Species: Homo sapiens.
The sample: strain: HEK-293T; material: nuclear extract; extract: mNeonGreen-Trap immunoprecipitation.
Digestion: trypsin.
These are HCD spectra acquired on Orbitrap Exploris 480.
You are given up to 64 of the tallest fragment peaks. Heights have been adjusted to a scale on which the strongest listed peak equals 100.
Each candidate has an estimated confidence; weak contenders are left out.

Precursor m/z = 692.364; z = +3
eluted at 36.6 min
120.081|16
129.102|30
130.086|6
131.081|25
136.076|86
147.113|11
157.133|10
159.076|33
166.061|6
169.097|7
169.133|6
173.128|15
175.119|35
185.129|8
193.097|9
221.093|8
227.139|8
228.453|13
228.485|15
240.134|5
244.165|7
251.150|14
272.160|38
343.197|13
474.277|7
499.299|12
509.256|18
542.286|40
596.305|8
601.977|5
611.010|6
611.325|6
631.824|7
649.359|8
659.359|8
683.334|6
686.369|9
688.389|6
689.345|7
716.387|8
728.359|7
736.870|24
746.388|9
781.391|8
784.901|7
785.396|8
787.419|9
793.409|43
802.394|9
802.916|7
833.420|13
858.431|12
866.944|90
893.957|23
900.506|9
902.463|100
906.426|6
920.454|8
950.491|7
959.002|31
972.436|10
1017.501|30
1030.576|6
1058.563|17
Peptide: SALAFLNRGQPSSSNAGNKR
Confidence in the match: 99%
Also possible: -
Modifications: none
Calculated monoisotopic mass: 2074.0668 Da
Share of listed intensity explained: 61%
Bonds covered: 12 of 19
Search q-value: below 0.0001
Protein match: Rac GTPase-activating protein 1 (RACGAP1, Q9H0H5)
Location: 123-142
Species: Homo sapiens
Fragment matches:
120.081|16 [imm F]
129.102|30 [?]
130.086|6 [?]
131.081|25 [a2]
136.076|86 [?]
147.113|11 [?]
157.133|10 [AL-CO internal]
159.076|33 [b2]
166.061|6 [?]
169.097|7 [?]
169.133|6 [?]
173.128|15 [?]
175.119|35 [y1]
185.129|8 [AL internal]
193.097|9 [?]
221.093|8 [?]
227.139|8 [?]
228.453|13 [?]
228.485|15 [?]
240.134|5 [?]
244.165|7 [a3]
251.150|14 [?]
272.160|38 [b3]
343.197|13 [b4]
474.277|7 [y4]
499.299|12 [?]
509.256|18 [y10++]
542.286|40 [?]
596.305|8 [?]
601.977|5 [y17+++]
611.010|6 [?]
611.325|6 [?]
631.824|7 [?]
649.359|8 [?]
659.359|8 [y6]
683.334|6 [?]
686.369|9 [?]
688.389|6 [?]
689.345|7 [?]
716.387|8 [?]
728.359|7 [y14-NH3++]
736.870|24 [y14++]
746.388|9 [y7]
781.391|8 [?]
784.901|7 [y15-NH3++]
785.396|8 [y15-NH3++ 13C]
787.419|9 [?]
793.409|43 [y15++]
802.394|9 [?]
802.916|7 [?]
833.420|13 [y8]
858.431|12 [y16-NH3++]
866.944|90 [y16++]
893.957|23 [y17-NH3++]
900.506|9 [?]
902.463|100 [y17++]
906.426|6 [?]
920.454|8 [y9]
950.491|7 [y18-NH3++]
959.002|31 [y18++]
972.436|10 [?]
1017.501|30 [y10]
1030.576|6 [a10]
1058.563|17 [b10]